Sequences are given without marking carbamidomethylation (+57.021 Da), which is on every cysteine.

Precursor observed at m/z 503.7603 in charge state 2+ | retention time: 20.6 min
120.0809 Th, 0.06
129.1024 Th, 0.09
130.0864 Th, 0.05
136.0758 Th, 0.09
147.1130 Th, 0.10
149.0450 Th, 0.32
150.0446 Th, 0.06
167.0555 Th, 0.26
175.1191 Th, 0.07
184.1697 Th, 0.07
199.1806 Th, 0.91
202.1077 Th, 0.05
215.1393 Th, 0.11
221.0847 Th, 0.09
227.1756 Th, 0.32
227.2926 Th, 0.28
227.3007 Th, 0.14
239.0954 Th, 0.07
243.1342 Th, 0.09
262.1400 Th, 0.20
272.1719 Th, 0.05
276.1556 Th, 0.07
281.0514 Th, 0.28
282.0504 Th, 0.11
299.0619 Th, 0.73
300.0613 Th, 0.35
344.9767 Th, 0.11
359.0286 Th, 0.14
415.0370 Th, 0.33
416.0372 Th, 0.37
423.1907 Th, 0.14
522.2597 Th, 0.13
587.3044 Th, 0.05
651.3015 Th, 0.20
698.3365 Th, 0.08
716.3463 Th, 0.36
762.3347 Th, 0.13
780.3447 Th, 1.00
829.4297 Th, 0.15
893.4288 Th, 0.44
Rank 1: ILEEVM(+15.99)EK - very high, 99%
PTMs: oxidation on M6
Formula: C43H75N9O16S
Error: +0.8 ppm
From protein: Endoplasmic reticulum junction formation protein lunapark (LNPK, Q9C0E8)
Protein's organism: Homo sapiens
Order not fixed by the main ion series: none
Peaks accounted for:
y6	780.3447
a2	199.1806
y7	893.4288
y6-CH4SO	716.3463
b2	227.1756
y5	651.3015
y7-CH4SO	829.4297
y3	423.1907
y6-H2O	762.3347
y4	522.2597
int LE-CO	215.1393
y1	147.1130
y1-H2O	129.1024
int LE	243.1342
y2	276.1556
y5-CH4SO	587.3044
y1-NH3	130.0864

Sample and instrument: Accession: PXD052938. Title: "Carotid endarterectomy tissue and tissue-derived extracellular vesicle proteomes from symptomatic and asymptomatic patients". Sample origin: Homo sapiens. The enzyme used for digestion was trypsin. Acquisition details: instrument Orbitrap Exploris 480, fragmentation HCD.